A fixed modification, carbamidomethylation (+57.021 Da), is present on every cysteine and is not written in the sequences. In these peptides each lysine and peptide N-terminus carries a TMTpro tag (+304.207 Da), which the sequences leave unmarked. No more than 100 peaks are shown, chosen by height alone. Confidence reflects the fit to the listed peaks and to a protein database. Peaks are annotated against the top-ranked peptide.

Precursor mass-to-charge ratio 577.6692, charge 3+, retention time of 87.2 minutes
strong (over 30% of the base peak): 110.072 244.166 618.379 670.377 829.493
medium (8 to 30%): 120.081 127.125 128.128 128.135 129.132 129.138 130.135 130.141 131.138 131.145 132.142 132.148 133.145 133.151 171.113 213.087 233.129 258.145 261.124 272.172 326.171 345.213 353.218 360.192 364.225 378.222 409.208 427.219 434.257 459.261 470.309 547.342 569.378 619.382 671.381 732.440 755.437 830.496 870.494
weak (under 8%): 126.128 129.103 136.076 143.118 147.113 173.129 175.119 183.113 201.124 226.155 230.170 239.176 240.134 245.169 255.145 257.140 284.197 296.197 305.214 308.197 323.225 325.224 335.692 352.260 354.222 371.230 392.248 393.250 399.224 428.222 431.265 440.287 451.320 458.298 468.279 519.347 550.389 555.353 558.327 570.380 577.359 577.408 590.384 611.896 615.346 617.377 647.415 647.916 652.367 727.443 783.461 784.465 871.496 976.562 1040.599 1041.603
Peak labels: 175.119 -> y1; 272.172 -> y2; 470.309 -> y4; 569.378 -> y5; 732.440 -> y6; 829.493 -> y7; 976.562 -> y8; 434.257 -> b1; 547.342 -> b2; 618.379 -> b3; 755.437 -> b4; 378.222 -> b4(2+); 255.145 -> y2-NH3; 519.347 -> a2; 590.384 -> a3; 727.443 -> a4; 233.129 -> PY-CO internal; 261.124 -> PY internal; 296.197 -> VVP internal; 360.192 -> PYV internal; 459.261 -> PYVV internal; 558.327 -> PYVVV internal; 110.072 -> H immonium; 120.081 -> F immonium; 136.076 -> Y immonium; 305.214 -> cleaved tag; 126.128 -> tag reporter; 127.125 -> tag reporter; 128.128 -> tag reporter; 128.135 -> tag reporter; 129.132 -> tag reporter; 129.138 -> tag reporter; 130.135 -> tag reporter; 130.141 -> tag reporter; 131.138 -> tag reporter; 131.145 -> tag reporter; 132.142 -> tag reporter; 132.148 -> tag reporter; 133.145 -> tag reporter; 133.151 -> tag reporter; 570.380 -> y5 isotope; 619.382 -> b3 isotope; 830.496 -> y7 isotope
Top candidate: ELAHFPYVVVPR
Assignment confidence: 99%
Could also be: none close
Elemental formula: C77[13C]7H128N18[15N]2O19
Theoretical neutral mass: 1729.9840 Da
Error: +1.0 ppm
Intensity explained: 59%
Backbone bonds with an ion: 10 of 11
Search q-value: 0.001
Protein: Uncharacterized aarF domain-containing protein kinase 5 (ADCK5, Q3MIX3)
Position in protein: 291-302
Observed mass: 1729.986 Da
Stretches of unproven order: none

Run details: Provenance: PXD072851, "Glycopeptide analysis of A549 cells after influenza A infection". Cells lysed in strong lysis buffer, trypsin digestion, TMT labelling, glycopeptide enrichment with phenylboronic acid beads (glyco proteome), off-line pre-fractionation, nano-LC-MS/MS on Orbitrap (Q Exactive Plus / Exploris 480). The sample: organism: Homo sapiens; influenza A virus; strain: A549; material: cells; fraction: F13. The peptides come from proteins digested with trypsin. Which fragmentation method? HCD.